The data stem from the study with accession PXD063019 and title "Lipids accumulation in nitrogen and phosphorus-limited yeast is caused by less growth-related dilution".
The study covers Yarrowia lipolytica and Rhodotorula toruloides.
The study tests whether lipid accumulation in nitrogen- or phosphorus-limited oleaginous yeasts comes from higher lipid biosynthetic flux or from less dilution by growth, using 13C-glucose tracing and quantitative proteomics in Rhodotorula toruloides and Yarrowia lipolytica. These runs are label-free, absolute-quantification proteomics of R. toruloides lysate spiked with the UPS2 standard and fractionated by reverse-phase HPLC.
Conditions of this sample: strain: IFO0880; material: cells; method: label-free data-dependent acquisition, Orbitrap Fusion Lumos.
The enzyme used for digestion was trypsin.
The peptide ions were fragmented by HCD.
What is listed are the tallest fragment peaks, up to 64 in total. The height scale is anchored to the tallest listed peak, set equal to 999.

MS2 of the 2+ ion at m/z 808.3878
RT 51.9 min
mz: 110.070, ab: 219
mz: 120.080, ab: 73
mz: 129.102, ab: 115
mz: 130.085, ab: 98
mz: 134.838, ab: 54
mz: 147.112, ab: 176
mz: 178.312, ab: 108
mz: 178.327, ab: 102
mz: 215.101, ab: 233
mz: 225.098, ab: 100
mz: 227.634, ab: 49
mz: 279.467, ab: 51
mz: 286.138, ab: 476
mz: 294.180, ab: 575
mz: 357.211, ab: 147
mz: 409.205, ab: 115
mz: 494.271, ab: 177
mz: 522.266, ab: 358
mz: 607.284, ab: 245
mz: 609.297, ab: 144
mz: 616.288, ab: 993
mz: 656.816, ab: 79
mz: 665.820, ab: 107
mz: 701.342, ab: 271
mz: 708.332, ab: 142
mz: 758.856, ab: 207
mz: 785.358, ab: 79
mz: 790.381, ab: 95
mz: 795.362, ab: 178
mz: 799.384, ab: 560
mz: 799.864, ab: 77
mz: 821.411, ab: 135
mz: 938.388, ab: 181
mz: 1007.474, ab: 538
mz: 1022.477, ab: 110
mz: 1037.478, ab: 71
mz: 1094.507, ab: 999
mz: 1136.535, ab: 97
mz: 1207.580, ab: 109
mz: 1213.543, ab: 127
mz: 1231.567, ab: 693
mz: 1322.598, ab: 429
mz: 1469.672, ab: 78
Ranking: {"VDAVHSGELNNADFK": 0.99}
Mods: none | Formula: C69H106N20O25 | Calculated monoisotopic mass: 1614.7638 Da | Matched intensity: 91% | Bonds covered: 13 of 14 | Neutral mass: 1614.761 Da | Peptide ends: one end was not made by the enzyme
Fragment ions: 110.070 -> imm(H); 120.080 -> imm(F); 129.102 -> y1-H2O; 130.085 -> y1-NH3; 147.112 -> y1; 215.101 -> b2; 225.098 -> internal HS; 286.138 -> b3; 294.180 -> y2; 409.205 -> y3; 494.271 -> a5; 522.266 -> b5; 607.284 -> y11-H2O++; 609.297 -> b6; 616.288 -> y11++; 656.816 -> y12-H2O++; 665.820 -> y12++; 701.342 -> y13++; 708.332 -> y6; 758.856 -> y14++; 795.362 -> b8; 799.384 -> parent-H2O++; 799.864 -> parent-NH3++; 821.411 -> y7; 1007.474 -> y9; 1022.477 -> b10; 1094.507 -> y10; 1136.535 -> b11; 1207.580 -> b12; 1213.543 -> y11-H2O; 1231.567 -> y11; 1322.598 -> b13; 1469.672 -> b14